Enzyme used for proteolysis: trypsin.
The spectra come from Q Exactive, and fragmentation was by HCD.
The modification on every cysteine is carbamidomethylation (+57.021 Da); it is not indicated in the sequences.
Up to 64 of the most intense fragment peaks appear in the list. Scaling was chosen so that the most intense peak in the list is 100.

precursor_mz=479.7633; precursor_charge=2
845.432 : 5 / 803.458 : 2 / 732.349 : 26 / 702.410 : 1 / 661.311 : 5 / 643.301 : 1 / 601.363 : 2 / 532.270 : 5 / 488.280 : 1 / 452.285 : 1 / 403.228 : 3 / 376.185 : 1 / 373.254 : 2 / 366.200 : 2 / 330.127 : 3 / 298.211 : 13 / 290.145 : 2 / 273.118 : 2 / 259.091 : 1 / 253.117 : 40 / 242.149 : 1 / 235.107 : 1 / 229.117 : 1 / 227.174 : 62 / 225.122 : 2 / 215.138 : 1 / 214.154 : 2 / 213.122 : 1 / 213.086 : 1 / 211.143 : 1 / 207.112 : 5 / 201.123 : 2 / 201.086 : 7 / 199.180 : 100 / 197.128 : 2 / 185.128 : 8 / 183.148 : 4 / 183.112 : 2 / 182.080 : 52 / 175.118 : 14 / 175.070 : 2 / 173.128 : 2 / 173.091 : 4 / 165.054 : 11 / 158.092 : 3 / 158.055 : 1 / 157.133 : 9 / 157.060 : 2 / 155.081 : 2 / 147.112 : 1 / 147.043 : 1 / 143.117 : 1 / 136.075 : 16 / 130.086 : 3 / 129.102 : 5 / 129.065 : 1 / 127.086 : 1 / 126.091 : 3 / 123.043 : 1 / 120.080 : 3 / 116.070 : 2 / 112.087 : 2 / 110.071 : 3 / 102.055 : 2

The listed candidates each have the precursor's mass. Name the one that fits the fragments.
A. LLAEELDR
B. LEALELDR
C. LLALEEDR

A, sequence LLAEELDR.

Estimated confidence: 99%
Explained peaks:
- 199.180: a2
- 227.174: b2
- 732.349: y6
- 175.118: y1
- 298.211: b3
- 157.133: int(LA-CO)
- 185.128: int(LA)
- 201.086: int(AE)
- 661.311: y5
- 532.270: y4
- 845.432: y7
- 173.091: int(AE-CO)
- 403.228: y3
- 158.092: y1-NH3
- 330.127: int(AEE)
- 273.118: y2-NH3
- 102.055: imm(E)
- 201.123: int(LD-CO)
- 112.087: imm(R-NH3)
- 290.145: y2
- 229.117: int(LD)
- 259.091: int(EE)
- 643.301: y5-H2O